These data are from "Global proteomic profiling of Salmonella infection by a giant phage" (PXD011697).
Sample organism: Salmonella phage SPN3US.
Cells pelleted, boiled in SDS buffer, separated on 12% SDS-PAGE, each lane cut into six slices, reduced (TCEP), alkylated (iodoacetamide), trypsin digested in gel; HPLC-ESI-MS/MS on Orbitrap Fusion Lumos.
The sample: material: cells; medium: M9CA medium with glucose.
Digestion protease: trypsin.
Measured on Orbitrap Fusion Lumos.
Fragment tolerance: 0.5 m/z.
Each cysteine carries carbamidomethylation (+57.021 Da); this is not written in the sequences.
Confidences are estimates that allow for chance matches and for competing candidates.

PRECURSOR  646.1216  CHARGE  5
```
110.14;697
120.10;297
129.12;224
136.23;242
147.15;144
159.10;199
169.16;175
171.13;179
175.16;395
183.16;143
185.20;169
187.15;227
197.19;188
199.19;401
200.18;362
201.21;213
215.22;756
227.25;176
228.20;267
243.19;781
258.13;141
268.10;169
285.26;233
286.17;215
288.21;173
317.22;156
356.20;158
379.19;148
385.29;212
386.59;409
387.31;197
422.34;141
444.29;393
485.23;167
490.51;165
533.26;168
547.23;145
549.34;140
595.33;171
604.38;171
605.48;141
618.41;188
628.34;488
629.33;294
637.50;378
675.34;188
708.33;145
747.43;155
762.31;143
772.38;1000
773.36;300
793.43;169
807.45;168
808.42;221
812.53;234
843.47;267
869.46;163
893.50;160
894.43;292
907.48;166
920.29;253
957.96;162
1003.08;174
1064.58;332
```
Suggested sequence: LEIITPDRDYDYFSHINPGHAPANMAIR
Estimated confidence: probable, 90%
Calculated mass: 3225.5666 Da | Error: +1.6 ppm | Explained intensity: 38% | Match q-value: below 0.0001 | Observed mass: 3225.572 Da | Stretches of unproven order: L1-E2, I4-F13, S14-H20, N24-A26
Annotated peaks:
  772.38 y(7)
  243.19 b(2)
  215.22 a(2)
  110.14 imm H
  386.59 y(7)^2+
  175.16 y(1)
  773.36 y(7) M+1
  120.10 imm F
  843.47 y(8)
  136.23 imm Y
  675.34 y(6)
  288.21 y(2)
  604.38 y(5)
  793.43 y(15)^2+
  356.20 b(3)
  422.34 y(8)^2+